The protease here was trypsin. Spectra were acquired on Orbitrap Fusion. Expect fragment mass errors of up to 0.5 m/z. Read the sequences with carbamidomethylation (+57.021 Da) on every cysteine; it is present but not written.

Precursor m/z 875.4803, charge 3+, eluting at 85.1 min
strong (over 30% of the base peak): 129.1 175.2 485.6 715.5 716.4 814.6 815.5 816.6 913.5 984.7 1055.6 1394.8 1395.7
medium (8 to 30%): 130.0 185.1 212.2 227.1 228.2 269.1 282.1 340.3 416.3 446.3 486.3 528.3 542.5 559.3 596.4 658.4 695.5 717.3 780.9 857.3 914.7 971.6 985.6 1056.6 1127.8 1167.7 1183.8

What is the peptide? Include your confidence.
KVSPLAVQM[+15.9949]IM[+15.9949]PNGAAAVVGLELGAR
Assignment confidence: very strong, 99%
Also possible: none close

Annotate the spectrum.
- 175.2: y1
- 228.2: b2
- 416.3: y4
- 485.6: b9++
- 528.3: y5-NH3 or y11++
- 542.5: b10++
- 596.4: b6
- 658.4: y6
- 695.5: b7
- 715.5: y7
- 716.4: y7 isotope
- 814.6: y8
- 815.5: y8 isotope
- 913.5: y9
- 914.7: y9 isotope
- 984.7: y10
- 985.6: y10 isotope
- 1055.6: y11
- 1056.6: y11 isotope
- 1183.8: y13
- 1394.8: y15
- 1395.7: y15 isotope

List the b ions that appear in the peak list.
b2, b6, b7, b9 and b10.